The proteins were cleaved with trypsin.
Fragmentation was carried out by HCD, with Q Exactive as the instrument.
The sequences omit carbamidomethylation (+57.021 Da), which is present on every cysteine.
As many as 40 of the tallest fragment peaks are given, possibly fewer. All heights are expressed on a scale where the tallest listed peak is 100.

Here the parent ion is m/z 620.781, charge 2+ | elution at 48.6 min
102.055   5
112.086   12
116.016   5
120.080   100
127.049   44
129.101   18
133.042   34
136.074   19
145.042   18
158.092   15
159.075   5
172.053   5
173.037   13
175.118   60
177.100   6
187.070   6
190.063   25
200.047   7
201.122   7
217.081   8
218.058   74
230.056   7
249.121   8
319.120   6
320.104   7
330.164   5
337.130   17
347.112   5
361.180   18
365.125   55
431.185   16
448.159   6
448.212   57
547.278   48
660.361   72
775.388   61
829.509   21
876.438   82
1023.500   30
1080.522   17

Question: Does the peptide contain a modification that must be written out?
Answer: Negative.

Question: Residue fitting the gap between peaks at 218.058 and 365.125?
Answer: Here the gap is 147.067, a match for phenylalanine (F) with its residue mass of 147.068.

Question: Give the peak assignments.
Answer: y1 +R (175.118), y3 +GE (361.180), y4 +S (448.212), y5 +V (547.278), y6 +L (660.361), y7 +D (775.388), y8 +T (876.438), y9 +F (1023.500), y10 +G (1080.522), b2 +CG (218.058), b3 +F (365.125), y1-NH3 (158.092), y4-NH3 (431.185), b2-H2O (200.047), b3-H2O (347.112), b4-H2O (448.159), a1 (133.042), a2 (190.063), a3 (337.130), internal GE-CO (159.075), internal GE (187.070), internal TD (217.081), internal FT (249.121), internal TDL (330.164), immonium E (102.055), immonium R-NH3 (112.086), immonium F (120.080)

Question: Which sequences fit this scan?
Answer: CGFTDLVSGER [confident, 99%]